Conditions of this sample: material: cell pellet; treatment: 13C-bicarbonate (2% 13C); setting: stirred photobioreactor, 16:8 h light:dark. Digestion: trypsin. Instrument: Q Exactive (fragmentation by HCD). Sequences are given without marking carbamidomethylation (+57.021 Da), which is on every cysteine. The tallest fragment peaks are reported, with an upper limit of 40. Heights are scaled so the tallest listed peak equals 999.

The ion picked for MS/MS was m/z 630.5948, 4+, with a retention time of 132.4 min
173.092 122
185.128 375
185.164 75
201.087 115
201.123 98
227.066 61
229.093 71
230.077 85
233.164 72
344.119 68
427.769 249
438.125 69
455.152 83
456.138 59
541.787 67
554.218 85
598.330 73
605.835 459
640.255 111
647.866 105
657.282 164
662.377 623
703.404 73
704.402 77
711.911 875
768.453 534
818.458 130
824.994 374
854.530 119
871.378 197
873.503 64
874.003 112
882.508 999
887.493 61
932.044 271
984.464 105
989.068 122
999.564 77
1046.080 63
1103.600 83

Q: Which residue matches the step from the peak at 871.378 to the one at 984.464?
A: They sit 113.086 apart, and that matches leucine or isoleucine (L/I) (residue mass 113.084).

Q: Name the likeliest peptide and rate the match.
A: LAEDNNVDLLVLGSPDRRPNIAK - 99%

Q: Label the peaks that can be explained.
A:
882.508 y16 2+
711.911 y13 2+
662.377 y12 2+
768.453 y14 2+
605.835 y11 2+
185.128 b2
824.994 y15 2+
932.044 y17 2+
427.769 y7 2+
871.378 b8
657.282 b6
173.092 AE-CO internal
989.068 y18 2+
854.530 y7
201.087 AE internal
874.003 y16-NH3 2+
640.255 b6-NH3
984.464 b9
201.123 y2-NH3
230.077 DN internal
1103.600 y20 2+
703.404 y13-NH3 2+
229.093 NN internal
344.119 DNN internal
873.503 y16-H2O 2+
1046.080 y19 2+

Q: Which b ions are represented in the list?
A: b2, b6, b8 and b9.

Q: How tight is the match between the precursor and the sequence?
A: theoretical_mz=630.5949; error=-0.1 ppm.

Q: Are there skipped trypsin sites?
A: Yes, 1: after R17.

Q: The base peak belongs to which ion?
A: m/z 882.508: y16 2+, the last 16 residues (DLLVLGSPDRRPNIAK), charge 2+.